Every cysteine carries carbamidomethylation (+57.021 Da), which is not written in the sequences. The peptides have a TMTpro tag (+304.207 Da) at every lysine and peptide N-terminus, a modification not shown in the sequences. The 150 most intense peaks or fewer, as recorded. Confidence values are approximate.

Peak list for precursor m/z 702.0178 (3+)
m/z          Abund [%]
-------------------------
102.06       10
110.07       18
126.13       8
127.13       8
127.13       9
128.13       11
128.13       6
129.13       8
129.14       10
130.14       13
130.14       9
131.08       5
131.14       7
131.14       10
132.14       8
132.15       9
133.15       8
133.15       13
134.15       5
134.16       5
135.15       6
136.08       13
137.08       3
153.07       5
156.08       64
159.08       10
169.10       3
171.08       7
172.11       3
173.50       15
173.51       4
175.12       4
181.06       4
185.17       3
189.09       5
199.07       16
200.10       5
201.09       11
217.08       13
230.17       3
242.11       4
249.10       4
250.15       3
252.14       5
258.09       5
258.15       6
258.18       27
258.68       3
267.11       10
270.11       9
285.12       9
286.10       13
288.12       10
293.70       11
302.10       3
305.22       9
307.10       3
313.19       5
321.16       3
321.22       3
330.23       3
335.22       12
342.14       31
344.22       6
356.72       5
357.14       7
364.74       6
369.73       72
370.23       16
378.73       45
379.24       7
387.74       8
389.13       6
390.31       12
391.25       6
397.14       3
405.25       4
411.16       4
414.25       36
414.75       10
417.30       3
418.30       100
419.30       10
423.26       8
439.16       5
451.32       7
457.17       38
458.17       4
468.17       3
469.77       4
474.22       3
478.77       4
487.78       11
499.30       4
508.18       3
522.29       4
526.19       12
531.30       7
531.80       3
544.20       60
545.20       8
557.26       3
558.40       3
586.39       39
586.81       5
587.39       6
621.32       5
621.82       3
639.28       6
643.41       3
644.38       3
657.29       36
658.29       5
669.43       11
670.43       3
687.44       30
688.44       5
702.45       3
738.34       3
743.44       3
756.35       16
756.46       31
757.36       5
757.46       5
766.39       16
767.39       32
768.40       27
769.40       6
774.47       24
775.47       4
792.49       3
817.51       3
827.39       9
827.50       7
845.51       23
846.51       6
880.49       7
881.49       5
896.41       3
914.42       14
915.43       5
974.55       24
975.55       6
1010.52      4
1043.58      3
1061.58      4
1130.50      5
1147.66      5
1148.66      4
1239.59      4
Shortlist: {"LPATSAESESAVISDGEH": "very strong"}
Mods: only the fixed ones
Molecular formula: C82[13C]7H143N21[15N]2O35
Calculated mass: 2103.0292 Da
Precursor mass error: +1.1 ppm
Matched intensity: 62%
Bond coverage: 16 of 17
Source protein: Hydroxymethylglutaryl-coenzyme A synthase C-terminal domain-containing protein (Hmgcs1, Q3UJQ2)
Position in protein: 88-105
Organism: Mus musculus
Neutral mass: 2103.032 Da
Assignments:
| m/z | ion |
|---|---|
| 102.06 | immonium E |
| 110.07 | immonium H |
| 126.13 | tag reporter |
| 127.13 | tag reporter |
| 127.13 | tag reporter |
| 128.13 | tag reporter |
| 128.13 | tag reporter |
| 129.13 | tag reporter |
| 129.14 | tag reporter |
| 130.14 | tag reporter |
| 130.14 | tag reporter |
| 131.08 | internal SA-CO |
| 131.14 | tag reporter |
| 131.14 | tag reporter |
| 132.14 | tag reporter |
| 132.15 | tag reporter |
| 133.15 | tag reporter |
| 133.15 | tag reporter |
| 134.15 | tag reporter |
| 134.16 | tag reporter |
| 135.15 | tag reporter |
| 156.08 | y1 |
| 159.08 | internal SA |
| 169.10 | internal PA |
| 171.08 | internal TS-H2O |
| 189.09 | internal TS |
| 199.07 | internal ES-H2O |
| 201.09 | internal AE |
| 217.08 | internal ES |
| 258.15 | internal SAV |
| 267.11 | y2-H2O |
| 270.11 | internal SAE-H2O |
| 285.12 | y2 |
| 288.12 | internal SAE |
| 302.10 | internal DGE |
| 305.22 | cleaved tag |
| 342.14 | y3 |
| 389.13 | internal SDGE |
| 390.31 | a1 |
| 418.30 | b1 |
| 419.30 | b1 iso1 |
| 439.16 | y4-H2O |
| 457.17 | y4 |
| 458.17 | y4 iso1 |
| 526.19 | y5-H2O |
| 544.20 | y5 |
| 545.20 | y5 iso1 |
| 557.26 | internal PATSAE |
| 558.40 | a3 |
| 586.39 | b3 |
| 587.39 | b3 iso1 |
| 639.28 | y6-H2O |
| 657.29 | y6 |
| 658.29 | y6 iso1 |
| 669.43 | b4-H2O |
| 670.43 | b4-H2O iso1 |
| 687.44 | b4 |
| 688.44 | b4 iso1 |
| 738.34 | y7-H2O |
| 756.35 | y7 |
| 756.46 | b5-H2O |
| 757.36 | y7 iso1 |
| 757.46 | b5-H2O iso1 |
| 774.47 | b5 |
| 775.47 | b5 iso1 |
| 817.51 | a6 |
| 827.39 | y8 |
| 827.50 | b6-H2O |
| 845.51 | b6 |
| 846.51 | b6 iso1 |
| 896.41 | y9-H2O |
| 914.42 | y9 |
| 915.43 | y9 iso1 |
| 974.55 | b7 |
| 975.55 | b7 iso1 |
| 1043.58 | b8-H2O |
| 1061.58 | b8 |
| 1130.50 | y11 |

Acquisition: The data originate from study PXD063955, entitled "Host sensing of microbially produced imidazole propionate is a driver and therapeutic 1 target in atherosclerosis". In terms of species, the sample is from Mus musculus. The sample was digested using trypsin. Spectra were acquired by HCD fragmentation; the instrument was Orbitrap Fusion.